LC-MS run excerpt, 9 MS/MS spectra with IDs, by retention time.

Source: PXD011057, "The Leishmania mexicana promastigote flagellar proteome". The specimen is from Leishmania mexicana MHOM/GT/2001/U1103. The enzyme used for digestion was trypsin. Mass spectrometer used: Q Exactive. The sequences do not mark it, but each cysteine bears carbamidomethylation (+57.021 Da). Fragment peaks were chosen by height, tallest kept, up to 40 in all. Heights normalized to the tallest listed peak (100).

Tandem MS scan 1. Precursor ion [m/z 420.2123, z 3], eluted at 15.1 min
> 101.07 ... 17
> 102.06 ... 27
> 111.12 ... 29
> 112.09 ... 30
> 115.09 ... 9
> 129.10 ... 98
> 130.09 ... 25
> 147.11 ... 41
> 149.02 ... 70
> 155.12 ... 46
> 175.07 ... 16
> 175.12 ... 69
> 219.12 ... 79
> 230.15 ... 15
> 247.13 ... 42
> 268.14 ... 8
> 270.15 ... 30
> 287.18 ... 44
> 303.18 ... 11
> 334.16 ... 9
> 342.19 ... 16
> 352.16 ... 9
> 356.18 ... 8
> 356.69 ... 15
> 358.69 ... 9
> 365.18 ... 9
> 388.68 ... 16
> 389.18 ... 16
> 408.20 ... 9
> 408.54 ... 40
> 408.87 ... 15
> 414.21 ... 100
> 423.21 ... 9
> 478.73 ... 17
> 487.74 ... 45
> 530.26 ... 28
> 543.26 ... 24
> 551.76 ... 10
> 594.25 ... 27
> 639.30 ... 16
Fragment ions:
414.21 → b3+
175.12 → y1+
487.74 → y7++
112.09 → imm. R-NH3
102.06 → imm. E
543.26 → b4+
478.73 → b7++
101.07 → a1+
230.15 → y3++
303.18 → y2+
358.69 → y5++
423.21 → y6++
268.14 → b2-NH3+
Peptide call: QREEQERQR
P(correct): 0.99

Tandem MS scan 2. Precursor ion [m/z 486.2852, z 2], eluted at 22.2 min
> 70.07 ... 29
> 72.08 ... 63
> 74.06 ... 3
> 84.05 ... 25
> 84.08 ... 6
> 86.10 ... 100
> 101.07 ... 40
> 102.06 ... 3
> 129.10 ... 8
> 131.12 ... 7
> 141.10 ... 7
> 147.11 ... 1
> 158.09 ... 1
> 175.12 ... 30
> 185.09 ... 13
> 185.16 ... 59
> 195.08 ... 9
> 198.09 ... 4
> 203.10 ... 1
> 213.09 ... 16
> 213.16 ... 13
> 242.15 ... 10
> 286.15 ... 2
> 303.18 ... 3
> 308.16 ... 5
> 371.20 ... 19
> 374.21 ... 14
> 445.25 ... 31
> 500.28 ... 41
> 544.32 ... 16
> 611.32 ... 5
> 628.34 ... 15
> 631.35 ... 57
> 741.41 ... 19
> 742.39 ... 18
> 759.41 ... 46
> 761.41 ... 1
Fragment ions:
86.10 → imm. L/I
72.08 → imm. V
185.16 → a2+
631.35 → y6+
759.41 → y7+
101.07 → imm. Q
445.25 → y4+
175.12 → y1+
84.05 → imm. Q-NH3
371.20 → y7-H2O++
544.32 → y5+
374.21 → y3+
213.16 → b2+
242.15 → internal LQ
303.18 → y2+
286.15 → y2-NH3+
158.09 → y1-NH3+
Peptide call: VLQSVAAQR
P(correct): 0.99

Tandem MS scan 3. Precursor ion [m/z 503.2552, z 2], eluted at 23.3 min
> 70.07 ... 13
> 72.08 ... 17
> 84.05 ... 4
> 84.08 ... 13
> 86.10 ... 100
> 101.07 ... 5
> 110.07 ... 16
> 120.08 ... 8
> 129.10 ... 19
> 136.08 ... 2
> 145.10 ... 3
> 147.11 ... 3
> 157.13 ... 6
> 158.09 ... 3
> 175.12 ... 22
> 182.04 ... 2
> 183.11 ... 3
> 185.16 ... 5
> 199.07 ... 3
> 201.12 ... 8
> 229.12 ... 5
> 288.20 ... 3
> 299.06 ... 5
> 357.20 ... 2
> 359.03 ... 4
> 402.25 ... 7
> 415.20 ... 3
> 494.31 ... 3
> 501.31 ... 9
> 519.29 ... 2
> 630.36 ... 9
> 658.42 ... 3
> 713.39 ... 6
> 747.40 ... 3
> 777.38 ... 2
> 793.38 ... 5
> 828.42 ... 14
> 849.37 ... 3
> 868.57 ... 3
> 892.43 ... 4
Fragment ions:
86.10 → imm. L/I
175.12 → y1+
72.08 → imm. V
828.42 → y7-CH4SO+
501.31 → y4+
630.36 → y5+
201.12 → a2+
402.25 → y3+
713.39 → y6-CH4SO+
229.12 → b2+
101.07 → imm. Q
84.05 → imm. E-H2O
892.43 → y7+
158.09 → y1-NH3+
777.38 → y6+
Peptide call: IDM[+15.9949]EVQVR
P(correct): 0.99

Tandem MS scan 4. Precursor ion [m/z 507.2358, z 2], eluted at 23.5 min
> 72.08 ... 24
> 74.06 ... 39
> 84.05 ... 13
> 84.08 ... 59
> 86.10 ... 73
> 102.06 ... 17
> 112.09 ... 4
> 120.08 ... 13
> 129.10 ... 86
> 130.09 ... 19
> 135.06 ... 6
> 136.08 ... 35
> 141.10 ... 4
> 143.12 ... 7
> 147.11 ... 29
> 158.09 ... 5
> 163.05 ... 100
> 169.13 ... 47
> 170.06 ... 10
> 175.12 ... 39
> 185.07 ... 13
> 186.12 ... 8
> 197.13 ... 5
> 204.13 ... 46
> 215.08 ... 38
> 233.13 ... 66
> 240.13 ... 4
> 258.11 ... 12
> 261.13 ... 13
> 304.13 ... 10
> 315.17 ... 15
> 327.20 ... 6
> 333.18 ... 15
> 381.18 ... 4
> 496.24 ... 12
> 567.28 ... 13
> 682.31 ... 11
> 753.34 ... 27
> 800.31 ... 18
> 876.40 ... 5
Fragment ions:
129.10 → y1-H2O+
86.10 → imm. L/I
233.13 → a2+
84.08 → imm. K-NH3
204.13 → y2+
136.08 → imm. Y
147.11 → y1+
753.34 → y7+
130.09 → y1-NH3+
102.06 → imm. E
315.17 → y3-H2O+
333.18 → y3+
261.13 → b2+
84.05 → imm. E-H2O
567.28 → y5+
496.24 → y4+
258.11 → internal ADA
682.31 → y6+
186.12 → y2-H2O+
197.13 → b2-CH4SO+
Peptide call: M[+15.9949]LADAYEGK
P(correct): 0.99

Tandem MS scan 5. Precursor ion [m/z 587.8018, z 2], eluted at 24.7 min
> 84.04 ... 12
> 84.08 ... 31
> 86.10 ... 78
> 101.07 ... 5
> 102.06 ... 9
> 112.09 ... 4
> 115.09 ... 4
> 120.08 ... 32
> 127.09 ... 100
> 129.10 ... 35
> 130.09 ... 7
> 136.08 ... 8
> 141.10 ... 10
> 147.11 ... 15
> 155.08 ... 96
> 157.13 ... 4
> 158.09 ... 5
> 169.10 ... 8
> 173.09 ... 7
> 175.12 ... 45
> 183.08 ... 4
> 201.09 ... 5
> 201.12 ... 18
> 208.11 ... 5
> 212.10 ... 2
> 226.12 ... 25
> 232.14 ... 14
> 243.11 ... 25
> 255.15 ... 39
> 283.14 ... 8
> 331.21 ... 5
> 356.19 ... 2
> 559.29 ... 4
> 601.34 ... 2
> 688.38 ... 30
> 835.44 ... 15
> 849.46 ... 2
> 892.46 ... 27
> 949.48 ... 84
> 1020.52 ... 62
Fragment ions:
127.09 → a2+
155.08 → b2+
949.48 → y9+
1020.52 → y10+
175.12 → y1+
255.15 → a4+
120.08 → imm. F
688.38 → y6+
892.46 → y8+
226.12 → b3+
835.44 → y7+
232.14 → y2+
84.04 → imm. Q-NH3
141.10 → internal PA-CO
283.14 → b4+
169.10 → internal PA
101.07 → imm. Q
158.09 → y1-NH3+
208.11 → b3-H2O+
331.21 → y3+
559.29 → y11++
112.09 → imm. R-NH3
356.19 → internal QQV
Peptide call: GPAGGFTQQVGR
P(correct): 0.99

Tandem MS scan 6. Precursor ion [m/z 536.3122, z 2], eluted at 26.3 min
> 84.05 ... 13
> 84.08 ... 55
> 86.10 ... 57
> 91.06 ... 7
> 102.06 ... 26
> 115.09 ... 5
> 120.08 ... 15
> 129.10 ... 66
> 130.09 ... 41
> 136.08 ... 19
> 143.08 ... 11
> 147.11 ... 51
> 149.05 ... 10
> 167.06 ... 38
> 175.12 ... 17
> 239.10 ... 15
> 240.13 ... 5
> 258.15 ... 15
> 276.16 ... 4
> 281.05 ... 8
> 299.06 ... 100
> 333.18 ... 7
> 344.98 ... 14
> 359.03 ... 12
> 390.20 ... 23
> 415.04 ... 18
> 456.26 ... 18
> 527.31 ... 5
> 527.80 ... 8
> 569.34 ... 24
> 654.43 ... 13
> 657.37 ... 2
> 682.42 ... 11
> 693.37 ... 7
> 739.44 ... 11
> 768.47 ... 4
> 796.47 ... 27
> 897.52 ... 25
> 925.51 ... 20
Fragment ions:
129.10 → y1-H2O+
86.10 → imm. L/I
84.08 → imm. K-NH3
147.11 → y1+
130.09 → y1-NH3+
796.47 → b8+
102.06 → imm. E
897.52 → a9+
569.34 → b5+
390.20 → y4+
925.51 → b9+
456.26 → b4+
258.15 → y2-H2O+
84.05 → imm. E-H2O
654.43 → a6+
739.44 → b7+
682.42 → b6+
527.80 → prec-NH3++
333.18 → y3+
527.31 → prec-H2O++
768.47 → a8+
276.16 → y2+
Peptide call: RIGELLGGEK
P(correct): 0.99

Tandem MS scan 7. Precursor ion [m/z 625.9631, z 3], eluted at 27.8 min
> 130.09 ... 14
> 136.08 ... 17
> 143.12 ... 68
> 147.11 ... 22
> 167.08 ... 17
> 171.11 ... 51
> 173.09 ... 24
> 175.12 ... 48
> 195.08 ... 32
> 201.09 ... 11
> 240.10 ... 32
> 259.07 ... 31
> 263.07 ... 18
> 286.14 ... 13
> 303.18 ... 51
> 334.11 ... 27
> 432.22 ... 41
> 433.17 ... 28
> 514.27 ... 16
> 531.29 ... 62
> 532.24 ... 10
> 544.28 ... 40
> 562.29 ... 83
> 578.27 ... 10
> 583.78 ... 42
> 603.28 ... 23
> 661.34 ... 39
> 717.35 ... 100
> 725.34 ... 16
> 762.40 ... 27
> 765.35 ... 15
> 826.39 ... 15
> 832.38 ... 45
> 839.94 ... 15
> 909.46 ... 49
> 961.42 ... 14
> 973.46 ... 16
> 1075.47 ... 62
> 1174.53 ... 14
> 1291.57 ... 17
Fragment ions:
717.35 → y6+
143.12 → a2+
1075.47 → y9+
531.29 → y4+
303.18 → y2+
171.11 → b2+
175.12 → y1+
832.38 → y7+
432.22 → y3+
433.17 → internal VADM[+15.9949]
334.11 → internal ADM[+15.9949]
603.28 → b6+
263.07 → internal DM[+15.9949]
961.42 → y8+
1174.53 → y10+
Peptide call: AVVADM[+15.9949]VVNEDGEVEQR
P(correct): 0.99
Further peaks fit a co-eluting peptide: QM[+15.9949]FTFM[+15.9949]NAAR/2 at m/z 624.78, with y5+ 578.27, y6+ 725.34, y7+ 826.39, y8+ 973.46

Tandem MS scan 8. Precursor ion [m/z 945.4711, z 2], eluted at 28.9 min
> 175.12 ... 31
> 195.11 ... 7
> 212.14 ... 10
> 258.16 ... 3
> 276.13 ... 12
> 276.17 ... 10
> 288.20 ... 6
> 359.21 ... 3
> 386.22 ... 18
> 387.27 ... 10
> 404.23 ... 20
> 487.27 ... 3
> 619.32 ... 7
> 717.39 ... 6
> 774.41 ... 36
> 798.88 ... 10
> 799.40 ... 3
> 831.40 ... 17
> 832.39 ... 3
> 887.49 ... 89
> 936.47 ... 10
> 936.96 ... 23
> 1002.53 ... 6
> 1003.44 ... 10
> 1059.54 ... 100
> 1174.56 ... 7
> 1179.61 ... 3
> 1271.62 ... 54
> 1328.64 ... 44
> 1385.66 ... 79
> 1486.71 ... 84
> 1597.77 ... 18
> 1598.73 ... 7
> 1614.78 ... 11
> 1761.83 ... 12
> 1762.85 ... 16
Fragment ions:
1059.54 → y10+
887.49 → y8+
1486.71 → y15+
1385.66 → y14+
1271.62 → y12+
1328.64 → y13+
774.41 → y7+
175.12 → y1+
936.96 → prec-NH3++
404.23 → b3+
386.22 → b3-H2O+
831.40 → b8+
1761.83 → y17+
276.13 → internal FQ
1614.78 → y16+
387.27 → y3+
798.88 → y16-H2O++
276.17 → b2+
936.47 → prec-H2O++
1003.44 → b10+
619.32 → b6+
1174.56 → y11+
1002.53 → y9+
717.39 → y6+
288.20 → y2+
487.27 → b4-H2O+
258.16 → b2-H2O+
Peptide call: KFQTGGPDGDLGSNEVLR
P(correct): 0.99

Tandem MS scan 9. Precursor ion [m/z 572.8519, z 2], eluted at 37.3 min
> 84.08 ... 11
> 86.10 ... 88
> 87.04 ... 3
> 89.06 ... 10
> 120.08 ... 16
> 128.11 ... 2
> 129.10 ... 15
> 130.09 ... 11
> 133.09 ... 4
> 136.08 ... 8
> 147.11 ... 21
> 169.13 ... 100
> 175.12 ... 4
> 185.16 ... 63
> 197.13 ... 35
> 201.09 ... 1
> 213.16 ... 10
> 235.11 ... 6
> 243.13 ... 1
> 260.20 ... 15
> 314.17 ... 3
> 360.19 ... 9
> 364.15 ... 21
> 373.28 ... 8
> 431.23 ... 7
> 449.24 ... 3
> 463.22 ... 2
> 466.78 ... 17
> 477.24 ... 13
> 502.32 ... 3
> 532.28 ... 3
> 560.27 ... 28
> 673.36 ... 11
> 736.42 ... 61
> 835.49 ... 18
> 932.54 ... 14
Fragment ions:
169.13 → internal VP-CO
86.10 → imm. L/I
185.16 → a2+
736.42 → y6+
197.13 → internal VP
560.27 → internal PVYAE
364.15 → internal YAE
147.11 → y1+
835.49 → y7+
466.78 → y8++
260.20 → y2+
129.10 → y1-H2O+
932.54 → y8+
477.24 → internal YAEI
130.09 → y1-NH3+
673.36 → internal PVYAEI
84.08 → imm. K-NH3
213.16 → b2+
360.19 → internal PVY
373.28 → y3+
136.08 → imm. Y
431.23 → internal PVYA
235.11 → internal YA
314.17 → internal AEI
502.32 → y4+
463.22 → internal VYAE
201.09 → internal AE
243.13 → internal EI
Peptide call: LVPVYAEILK
P(correct): 0.99